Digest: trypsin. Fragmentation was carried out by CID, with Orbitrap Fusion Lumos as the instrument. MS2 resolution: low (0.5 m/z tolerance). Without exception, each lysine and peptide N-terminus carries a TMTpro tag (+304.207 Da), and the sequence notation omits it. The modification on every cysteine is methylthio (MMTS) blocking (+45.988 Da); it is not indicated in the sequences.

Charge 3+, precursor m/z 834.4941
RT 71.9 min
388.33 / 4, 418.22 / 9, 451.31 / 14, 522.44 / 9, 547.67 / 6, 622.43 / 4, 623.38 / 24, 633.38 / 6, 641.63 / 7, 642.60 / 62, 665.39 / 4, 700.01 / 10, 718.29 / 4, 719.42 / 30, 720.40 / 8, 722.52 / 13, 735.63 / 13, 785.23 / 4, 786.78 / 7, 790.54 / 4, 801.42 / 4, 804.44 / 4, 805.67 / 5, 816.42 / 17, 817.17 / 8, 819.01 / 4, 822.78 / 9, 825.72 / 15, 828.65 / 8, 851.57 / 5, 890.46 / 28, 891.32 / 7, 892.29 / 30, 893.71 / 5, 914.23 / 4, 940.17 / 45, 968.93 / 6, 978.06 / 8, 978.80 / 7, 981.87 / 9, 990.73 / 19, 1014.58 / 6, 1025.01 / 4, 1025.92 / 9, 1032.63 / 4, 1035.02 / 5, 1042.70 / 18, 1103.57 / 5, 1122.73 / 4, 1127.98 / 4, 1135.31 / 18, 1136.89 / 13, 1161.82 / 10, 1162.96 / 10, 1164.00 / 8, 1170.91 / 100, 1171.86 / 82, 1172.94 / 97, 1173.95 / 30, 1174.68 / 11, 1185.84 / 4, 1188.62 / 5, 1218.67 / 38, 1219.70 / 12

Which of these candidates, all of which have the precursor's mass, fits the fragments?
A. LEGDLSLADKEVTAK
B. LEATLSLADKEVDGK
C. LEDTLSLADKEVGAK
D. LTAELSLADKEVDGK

Choice A (LEGDLSLADKEVTAK). Ion types: b and y; matched: 22 for A, 20 for B, 8 for C and 18 for D.

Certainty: almost certain
Ions assigned: 418.22 (b1); 451.31 (y1); 522.44 (y2); 623.38 (y3); 642.60 (y6^2+); 700.01 (y7^2+); 719.42 (b4); 720.40 (b4 13C); 722.52 (y4); 735.63 (y8^2+); 851.57 (y5); 890.46 (b11^2+); 892.29 (y11^2+); 940.17 (b12^2+); 978.06 (y13^2+); 990.73 (b13^2+); 1014.58 (b7-18); 1025.92 (b14^2+); 1032.63 (b7); 1042.70 (y14^2+); 1103.57 (b8); 1218.67 (b9); 1219.70 (b9 13C)